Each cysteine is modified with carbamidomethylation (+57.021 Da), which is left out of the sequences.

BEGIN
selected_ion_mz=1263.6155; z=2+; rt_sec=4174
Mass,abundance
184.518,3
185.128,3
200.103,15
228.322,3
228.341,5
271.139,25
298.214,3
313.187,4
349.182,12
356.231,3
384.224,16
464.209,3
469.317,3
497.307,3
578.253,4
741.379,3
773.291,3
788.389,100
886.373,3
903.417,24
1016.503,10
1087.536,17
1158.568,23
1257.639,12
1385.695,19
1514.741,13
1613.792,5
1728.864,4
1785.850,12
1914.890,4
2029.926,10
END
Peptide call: AQALLDEGDVEGAVAALDPLNDSSR (confidence 99%)
Modified residues: none; Molecular formula: C105H172N30O42; Calculated monoisotopic mass: 2525.2245 Da; Explained intensity: 94%; Bond coverage: 18 of 24; Protein match: Inner membrane protein (CCNA_00072, A0A0H3C2N3); Position in protein: 231-255; Organism: Caulobacter vibrioides
Peak labels: 349.182 is y3+, 464.209 is y4+, 578.253 is y5+, 788.389 is y7+, 903.417 is y8+, 1016.503 is y9+, 1087.536 is y10+, 1158.568 is y11+, 1257.639 is y12+, 1385.695 is y14+, 1514.741 is y15+, 1613.792 is y16+, 1785.850 is y18+, 1914.890 is y19+, 2029.926 is y20+, 200.103 is b2+, 271.139 is b3+, 384.224 is b4+, 497.307 is b5+, 741.379 is b7+, 356.231 is a4+, 185.128 is internal-AL, 298.214 is internal-ALL, 313.187 is internal-QAL

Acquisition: The sample was sourced from Caulobacter vibrioides. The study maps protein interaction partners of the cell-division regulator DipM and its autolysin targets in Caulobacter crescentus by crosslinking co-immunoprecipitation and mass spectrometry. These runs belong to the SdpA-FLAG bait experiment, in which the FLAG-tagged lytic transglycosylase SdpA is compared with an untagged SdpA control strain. Sample details: strain: NA1000 derivative; material: cells; extract: anti-FLAG co-immunoprecipitation after formaldehyde crosslinking. The proteins were cleaved with trypsin. Fragmentation was carried out by HCD, with Q Exactive Plus as the instrument.